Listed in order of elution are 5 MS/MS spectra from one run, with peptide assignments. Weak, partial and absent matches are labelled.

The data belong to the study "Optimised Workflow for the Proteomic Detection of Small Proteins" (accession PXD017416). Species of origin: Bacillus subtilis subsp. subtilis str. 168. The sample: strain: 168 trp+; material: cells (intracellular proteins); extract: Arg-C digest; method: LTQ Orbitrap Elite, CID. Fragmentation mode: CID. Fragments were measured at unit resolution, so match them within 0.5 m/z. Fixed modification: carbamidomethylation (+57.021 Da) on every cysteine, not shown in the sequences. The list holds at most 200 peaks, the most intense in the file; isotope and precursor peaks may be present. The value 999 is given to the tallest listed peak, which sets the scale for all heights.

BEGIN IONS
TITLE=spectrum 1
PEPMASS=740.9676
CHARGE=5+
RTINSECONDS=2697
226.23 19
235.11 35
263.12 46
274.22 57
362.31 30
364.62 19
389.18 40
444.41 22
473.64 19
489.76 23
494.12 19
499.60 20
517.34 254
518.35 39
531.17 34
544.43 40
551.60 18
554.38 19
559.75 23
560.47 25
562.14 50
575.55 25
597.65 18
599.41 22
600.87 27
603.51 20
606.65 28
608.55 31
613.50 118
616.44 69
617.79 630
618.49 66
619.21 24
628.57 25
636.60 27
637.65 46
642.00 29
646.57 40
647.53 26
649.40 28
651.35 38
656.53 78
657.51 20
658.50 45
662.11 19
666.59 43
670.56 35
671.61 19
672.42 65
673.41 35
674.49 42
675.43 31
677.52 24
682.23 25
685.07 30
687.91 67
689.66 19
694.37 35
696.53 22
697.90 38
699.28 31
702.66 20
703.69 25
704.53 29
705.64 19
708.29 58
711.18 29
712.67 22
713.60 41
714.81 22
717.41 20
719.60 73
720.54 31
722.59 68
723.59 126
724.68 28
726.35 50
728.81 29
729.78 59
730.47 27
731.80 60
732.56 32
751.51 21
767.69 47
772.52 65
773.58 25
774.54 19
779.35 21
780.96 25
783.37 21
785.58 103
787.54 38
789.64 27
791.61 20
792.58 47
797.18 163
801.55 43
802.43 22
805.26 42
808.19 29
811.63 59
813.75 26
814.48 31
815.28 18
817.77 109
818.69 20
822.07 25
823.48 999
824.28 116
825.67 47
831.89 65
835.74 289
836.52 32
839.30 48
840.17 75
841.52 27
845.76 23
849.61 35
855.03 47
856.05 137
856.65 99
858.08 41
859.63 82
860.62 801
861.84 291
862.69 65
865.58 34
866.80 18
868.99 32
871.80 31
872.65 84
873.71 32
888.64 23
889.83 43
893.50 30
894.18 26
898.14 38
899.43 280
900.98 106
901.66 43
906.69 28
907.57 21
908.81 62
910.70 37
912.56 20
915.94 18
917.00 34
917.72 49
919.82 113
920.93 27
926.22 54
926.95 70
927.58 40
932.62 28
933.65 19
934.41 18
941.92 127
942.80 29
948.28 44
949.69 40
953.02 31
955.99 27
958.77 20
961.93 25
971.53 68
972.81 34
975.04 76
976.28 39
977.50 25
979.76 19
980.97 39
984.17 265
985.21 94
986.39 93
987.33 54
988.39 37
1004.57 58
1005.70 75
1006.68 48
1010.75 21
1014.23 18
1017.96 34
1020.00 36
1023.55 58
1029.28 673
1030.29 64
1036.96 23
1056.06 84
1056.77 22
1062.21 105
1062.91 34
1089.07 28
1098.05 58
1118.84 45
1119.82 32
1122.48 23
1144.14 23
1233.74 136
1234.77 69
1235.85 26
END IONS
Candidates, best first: {"VYVSLKESVLDPQGSAVQHALHSMTYN(deam)EVQDVR": 0.65, "VYVSLKESVLDPQGSAVQ(deam)HALHSMTYNEVQDVR": 0.10, "VYVSLKESVLDPQGSAVQHALHSMTYNEVQDVR with an M+1 precursor": 0.10, "VYVSLKESVLDPQGSAVQHALHSMTYNEVQ(deam)DVR": 0.05}
Protein match: Phosphoribosylformylglycinamidine synthase subunit PurS (purS, P12049); Organism: Bacillus subtilis
Marked peaks for the leading candidate: y2+ = 274.22, b3+ = 362.31, y4+ = 517.34, y4+ isotope = 518.35, y5+ = 616.44, b11++ = 617.79, y13++ = 797.18, y22+++ = 823.48, y7+ = 860.62, y15++ = 900.98, y8+ = 1023.55, b28+++ = 1029.28, b11+ = 1233.74

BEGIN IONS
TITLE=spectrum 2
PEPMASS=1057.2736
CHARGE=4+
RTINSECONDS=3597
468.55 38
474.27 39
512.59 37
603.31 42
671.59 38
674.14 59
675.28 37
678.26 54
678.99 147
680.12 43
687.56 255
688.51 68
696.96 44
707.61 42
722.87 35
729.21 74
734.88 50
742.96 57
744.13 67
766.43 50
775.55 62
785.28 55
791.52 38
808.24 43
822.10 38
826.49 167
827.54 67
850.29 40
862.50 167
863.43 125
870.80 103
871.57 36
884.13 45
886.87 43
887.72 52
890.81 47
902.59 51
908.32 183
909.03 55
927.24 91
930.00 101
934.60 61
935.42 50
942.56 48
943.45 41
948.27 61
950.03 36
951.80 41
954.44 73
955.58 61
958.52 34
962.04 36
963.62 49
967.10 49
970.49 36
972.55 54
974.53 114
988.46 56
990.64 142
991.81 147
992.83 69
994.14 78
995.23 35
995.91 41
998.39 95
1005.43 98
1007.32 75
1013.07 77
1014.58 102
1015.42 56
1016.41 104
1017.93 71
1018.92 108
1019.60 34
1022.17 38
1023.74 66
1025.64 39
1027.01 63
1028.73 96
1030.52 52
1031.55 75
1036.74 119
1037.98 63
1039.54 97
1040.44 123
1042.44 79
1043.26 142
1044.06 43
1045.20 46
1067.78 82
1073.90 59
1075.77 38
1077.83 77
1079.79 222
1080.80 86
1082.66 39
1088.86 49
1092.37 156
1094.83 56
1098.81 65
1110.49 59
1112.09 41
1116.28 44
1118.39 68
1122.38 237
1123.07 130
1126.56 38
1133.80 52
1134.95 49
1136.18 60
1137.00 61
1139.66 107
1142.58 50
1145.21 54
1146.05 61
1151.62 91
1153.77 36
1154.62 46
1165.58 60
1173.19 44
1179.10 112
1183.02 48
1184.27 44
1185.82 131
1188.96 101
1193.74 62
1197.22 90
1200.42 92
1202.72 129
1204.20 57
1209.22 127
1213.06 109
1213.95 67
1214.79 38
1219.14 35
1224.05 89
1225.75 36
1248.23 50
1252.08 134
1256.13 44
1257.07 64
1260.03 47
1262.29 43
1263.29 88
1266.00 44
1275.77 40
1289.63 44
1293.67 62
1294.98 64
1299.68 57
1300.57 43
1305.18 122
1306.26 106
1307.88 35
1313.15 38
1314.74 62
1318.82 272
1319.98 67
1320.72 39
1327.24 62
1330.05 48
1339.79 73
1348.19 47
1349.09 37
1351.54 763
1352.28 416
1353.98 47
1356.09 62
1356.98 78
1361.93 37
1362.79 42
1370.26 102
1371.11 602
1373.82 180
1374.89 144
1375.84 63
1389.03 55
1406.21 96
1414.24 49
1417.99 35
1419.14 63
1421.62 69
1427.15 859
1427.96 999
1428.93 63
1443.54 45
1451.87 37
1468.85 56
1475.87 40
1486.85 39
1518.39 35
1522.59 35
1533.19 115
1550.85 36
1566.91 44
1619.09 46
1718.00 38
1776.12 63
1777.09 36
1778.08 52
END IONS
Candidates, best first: {"RMN(deam)IFEASQPNFLEQLDLSKYTLLPNTAGASTAEEAVR": 0.35, "RMNIFEASQPNFLEQLDLSKYTLLPNTAGASTAEEAVR with an M+1 precursor": 0.20, "RMNIFEASQPNFLEQ(deam)LDLSKYTLLPNTAGASTAEEAVR": 0.10, "RMNIFEASQPNFLEQLDLSKYTLLPN(deam)TAGASTAEEAVR": 0.10, "something unlisted": 0.25}
Marked peaks for the leading candidate: y4+ = 474.27, y5+ = 603.31, y14++ = 687.56, y8+ = 862.50, y10+ = 990.64, y20++ = 1040.44, b28+++ = 1079.79, y31+++ or b30+++ = 1122.38, b31+++ = 1151.62, y33+++ = 1188.96, b34+++ = 1252.08, b11+ = 1289.63, b22-H2O++ = 1305.18, b37+++ = 1351.54, b23++ = 1371.11, y14+ = 1373.82, y14+ isotope = 1374.89, b24++ = 1427.15, y15+ = 1486.85, b26++ = 1533.19

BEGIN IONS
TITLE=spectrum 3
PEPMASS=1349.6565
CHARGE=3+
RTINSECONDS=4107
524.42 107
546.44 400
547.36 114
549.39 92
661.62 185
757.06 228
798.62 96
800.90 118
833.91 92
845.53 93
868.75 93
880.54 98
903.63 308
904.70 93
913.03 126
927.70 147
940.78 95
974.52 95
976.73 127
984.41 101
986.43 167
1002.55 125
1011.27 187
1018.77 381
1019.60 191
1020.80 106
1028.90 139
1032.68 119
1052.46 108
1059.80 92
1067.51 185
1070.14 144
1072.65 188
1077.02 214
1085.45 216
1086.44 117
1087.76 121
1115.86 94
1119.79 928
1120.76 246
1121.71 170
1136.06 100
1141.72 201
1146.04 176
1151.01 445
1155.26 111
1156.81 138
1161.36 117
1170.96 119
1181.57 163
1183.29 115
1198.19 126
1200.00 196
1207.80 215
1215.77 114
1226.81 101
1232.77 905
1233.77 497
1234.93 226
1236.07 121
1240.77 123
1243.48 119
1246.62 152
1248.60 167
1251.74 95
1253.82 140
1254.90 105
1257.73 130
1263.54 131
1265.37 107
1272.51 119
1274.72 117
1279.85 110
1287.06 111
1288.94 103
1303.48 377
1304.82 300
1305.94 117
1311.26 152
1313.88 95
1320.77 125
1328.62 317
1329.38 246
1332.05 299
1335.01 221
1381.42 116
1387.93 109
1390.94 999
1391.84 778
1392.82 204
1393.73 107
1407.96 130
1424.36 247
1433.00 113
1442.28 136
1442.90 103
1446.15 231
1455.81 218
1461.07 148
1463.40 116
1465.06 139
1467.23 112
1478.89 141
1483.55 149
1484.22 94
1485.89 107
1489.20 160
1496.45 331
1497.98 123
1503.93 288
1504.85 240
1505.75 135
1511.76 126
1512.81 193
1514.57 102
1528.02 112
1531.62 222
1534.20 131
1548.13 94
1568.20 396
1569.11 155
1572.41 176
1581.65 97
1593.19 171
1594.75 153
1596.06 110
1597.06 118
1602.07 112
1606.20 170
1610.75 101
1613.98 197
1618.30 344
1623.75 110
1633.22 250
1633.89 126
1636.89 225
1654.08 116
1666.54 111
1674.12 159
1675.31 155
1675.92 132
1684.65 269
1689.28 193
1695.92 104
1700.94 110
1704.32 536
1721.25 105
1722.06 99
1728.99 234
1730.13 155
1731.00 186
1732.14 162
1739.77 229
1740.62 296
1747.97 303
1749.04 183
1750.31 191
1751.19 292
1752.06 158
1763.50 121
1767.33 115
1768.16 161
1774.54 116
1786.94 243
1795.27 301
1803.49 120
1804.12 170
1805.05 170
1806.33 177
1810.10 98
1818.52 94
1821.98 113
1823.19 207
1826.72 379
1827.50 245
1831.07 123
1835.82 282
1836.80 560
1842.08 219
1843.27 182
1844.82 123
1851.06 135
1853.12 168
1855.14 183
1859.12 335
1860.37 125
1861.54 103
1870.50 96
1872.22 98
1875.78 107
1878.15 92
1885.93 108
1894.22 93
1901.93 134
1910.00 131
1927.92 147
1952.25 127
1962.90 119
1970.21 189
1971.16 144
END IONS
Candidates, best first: {"ELVVQAGNTGTQ(deam)DKATDLQ(deam)SIQDEISALTDEIDGISNR": 0.30, "ELVVQAGNTGTQDKATDLQ(deam)SIQ(deam)DEISALTDEIDGISNR": 0.15, "ELVVQAGNTGTQ(deam)DKATDLQSIQ(deam)DEISALTDEIDGISNR": 0.10, "ELVVQAGNTGTQDKATDLQSIQ(deam)DEISALTDEIDGISNR with an M+1 precursor": 0.10, "something unlisted": 0.35}
Marked peaks for the leading candidate: y5+ = 546.44, y5+ isotope = 547.36, y8+ = 903.63, y8+ isotope = 904.70, y9+ = 1018.77, y9+ isotope = 1019.60, y10+ = 1119.79, y10+ isotope = 1120.76, b22++ = 1151.01, y11-NH3+ = 1215.77, y11+ = 1232.77, y11+ isotope = 1233.77, y24++ = 1303.48, y13+ = 1390.94, y13+ isotope = 1391.84, b14+ = 1442.90, b28++ = 1465.06, y14-H2O+ or a15+ = 1485.89, y14+ = 1503.93, y14+ isotope = 1504.85, y29++ = 1568.20, y31++ = 1675.92, y32++ = 1704.32, y16-NH3+ or y33-H2O++ = 1731.00, y16+ = 1747.97, y16+ isotope = 1749.04, y34++ = 1804.12, b35++ = 1836.80

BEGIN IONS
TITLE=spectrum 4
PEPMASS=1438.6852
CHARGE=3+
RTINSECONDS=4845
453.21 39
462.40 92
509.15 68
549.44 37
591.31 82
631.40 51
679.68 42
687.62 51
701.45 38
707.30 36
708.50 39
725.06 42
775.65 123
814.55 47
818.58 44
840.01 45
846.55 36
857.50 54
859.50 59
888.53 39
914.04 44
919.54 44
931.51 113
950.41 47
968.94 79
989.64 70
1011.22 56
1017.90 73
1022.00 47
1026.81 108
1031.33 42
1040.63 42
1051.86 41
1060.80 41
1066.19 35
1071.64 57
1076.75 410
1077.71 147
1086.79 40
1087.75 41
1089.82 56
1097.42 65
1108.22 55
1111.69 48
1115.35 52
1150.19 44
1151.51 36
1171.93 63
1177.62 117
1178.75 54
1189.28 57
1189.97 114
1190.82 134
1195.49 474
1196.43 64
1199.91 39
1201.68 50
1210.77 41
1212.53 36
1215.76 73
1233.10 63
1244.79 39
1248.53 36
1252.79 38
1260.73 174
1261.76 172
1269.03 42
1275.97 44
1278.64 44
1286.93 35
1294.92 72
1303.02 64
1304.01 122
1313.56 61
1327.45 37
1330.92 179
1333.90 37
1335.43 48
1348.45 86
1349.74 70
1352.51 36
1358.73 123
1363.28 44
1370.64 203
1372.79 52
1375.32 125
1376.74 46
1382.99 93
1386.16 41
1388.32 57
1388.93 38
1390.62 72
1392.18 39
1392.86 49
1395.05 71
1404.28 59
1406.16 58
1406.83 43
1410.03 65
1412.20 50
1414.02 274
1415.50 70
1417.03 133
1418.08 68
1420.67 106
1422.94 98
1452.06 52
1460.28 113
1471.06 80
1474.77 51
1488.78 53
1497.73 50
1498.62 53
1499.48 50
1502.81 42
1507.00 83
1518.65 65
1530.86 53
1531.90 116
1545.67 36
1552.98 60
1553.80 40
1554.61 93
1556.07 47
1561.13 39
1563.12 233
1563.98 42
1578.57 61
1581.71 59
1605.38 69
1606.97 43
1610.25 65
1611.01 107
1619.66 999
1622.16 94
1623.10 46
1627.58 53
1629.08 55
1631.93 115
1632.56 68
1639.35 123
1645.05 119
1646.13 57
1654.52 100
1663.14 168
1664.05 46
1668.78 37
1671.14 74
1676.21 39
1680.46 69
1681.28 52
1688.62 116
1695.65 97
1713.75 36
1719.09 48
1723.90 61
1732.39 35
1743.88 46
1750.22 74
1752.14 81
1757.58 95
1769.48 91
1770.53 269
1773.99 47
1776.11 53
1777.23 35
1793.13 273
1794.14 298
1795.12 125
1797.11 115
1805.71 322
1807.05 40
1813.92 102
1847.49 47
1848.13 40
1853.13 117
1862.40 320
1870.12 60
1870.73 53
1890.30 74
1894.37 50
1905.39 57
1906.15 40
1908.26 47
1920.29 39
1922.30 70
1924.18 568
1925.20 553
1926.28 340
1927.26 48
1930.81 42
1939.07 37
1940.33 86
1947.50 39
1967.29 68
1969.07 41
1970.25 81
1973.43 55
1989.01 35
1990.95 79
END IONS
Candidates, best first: no confident match

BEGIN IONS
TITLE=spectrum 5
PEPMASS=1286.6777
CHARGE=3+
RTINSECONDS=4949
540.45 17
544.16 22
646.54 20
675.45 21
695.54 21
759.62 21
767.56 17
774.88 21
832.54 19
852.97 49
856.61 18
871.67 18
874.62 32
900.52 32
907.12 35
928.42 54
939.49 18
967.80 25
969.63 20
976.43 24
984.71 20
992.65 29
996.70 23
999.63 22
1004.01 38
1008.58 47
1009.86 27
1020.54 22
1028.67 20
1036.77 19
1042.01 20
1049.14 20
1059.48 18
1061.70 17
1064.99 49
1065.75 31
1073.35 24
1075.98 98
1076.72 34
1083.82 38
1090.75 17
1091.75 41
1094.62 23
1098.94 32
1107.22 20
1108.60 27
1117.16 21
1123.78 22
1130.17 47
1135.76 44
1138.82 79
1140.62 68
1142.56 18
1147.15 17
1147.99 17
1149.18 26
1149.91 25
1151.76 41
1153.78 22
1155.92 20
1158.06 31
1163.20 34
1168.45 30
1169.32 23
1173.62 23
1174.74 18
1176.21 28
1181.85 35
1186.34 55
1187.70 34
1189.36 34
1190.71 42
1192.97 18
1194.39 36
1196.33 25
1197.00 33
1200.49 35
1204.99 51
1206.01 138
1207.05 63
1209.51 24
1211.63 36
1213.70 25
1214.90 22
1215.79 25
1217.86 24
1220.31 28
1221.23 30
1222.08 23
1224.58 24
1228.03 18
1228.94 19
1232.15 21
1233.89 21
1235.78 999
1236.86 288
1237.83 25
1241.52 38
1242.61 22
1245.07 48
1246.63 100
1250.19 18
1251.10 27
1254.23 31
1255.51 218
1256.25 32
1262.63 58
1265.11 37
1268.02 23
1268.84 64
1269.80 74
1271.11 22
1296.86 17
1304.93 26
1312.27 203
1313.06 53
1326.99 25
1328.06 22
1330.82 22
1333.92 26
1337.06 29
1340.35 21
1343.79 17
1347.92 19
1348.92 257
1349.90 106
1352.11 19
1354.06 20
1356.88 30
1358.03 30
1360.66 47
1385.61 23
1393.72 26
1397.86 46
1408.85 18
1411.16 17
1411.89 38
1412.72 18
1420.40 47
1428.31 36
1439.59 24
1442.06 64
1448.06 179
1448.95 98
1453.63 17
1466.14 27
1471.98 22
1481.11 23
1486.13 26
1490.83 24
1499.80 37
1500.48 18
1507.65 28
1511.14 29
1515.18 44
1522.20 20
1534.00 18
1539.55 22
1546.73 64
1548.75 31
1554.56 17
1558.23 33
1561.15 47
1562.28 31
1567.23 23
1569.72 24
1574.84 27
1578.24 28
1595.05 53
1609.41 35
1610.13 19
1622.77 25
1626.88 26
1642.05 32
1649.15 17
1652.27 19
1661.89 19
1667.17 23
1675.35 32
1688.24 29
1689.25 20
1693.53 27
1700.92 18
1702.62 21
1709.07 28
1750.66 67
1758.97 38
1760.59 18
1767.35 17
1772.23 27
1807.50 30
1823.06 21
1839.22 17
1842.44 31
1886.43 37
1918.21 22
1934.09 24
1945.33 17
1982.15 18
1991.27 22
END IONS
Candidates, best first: {"SLLPDPVETLKASEQ(deam)LLEEGFIVLPYTSDDVVLAR": 0.70, "something unlisted": 0.30}
Marked peaks: y8+ = 874.62, b20++ = 1075.98, y10+ = 1138.82, b22++ = 1206.01, y11+ = 1235.78, y11+ isotope = 1236.86, b23++ = 1255.51, b24++ = 1312.27, y12+ = 1348.92, y12+ isotope = 1349.90, y13+ = 1448.06, y13+ isotope = 1448.95, b14+ = 1481.11